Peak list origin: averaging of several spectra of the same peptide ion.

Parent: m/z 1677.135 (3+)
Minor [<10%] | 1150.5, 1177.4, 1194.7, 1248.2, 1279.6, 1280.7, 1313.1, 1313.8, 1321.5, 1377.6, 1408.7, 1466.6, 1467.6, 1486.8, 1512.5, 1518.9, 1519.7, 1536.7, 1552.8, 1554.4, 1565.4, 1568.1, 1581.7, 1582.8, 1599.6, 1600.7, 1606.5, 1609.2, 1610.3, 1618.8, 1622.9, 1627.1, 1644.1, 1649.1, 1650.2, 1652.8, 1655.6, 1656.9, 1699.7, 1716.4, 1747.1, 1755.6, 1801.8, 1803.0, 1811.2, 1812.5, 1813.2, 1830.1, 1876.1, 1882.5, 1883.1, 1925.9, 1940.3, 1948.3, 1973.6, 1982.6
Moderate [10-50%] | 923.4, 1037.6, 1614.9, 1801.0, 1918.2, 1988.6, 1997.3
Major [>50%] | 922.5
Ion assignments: y8 = 922.5, y9 = 1037.6, y10 = 1150.5, y11 = 1279.6, y12 = 1408.7, y13 = 1536.7, y14 = 1699.7, y16 = 1925.9, y26^2 = 1565.4, y27^2 = 1614.9, y31^2 = 1801.0, y32^2 = 1882.5, y33^2 = 1918.2, y34^2 = 1982.6, b14 = 1486.8, b28^2 = 1552.8, b33^2 = 1876.1, b35^2 = 1997.3, b15-17 = 1582.8, b30-18^2 = 1656.9, y8 isotope = 923.4, y11 isotope = 1280.7
Plausible peptides:
#1 VNNGLTPQELEAYGISDVHDIVYNPSYDLLYQEELDPSLTGYER: 0.90
Elemental formula: C224H334N54O78 | Explained intensity: 61% | Organism: Escherichia coli

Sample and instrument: The sample derives from Escherichia coli. The fragments were produced by CID. Fragment m/z values are accurate only to about 0.5.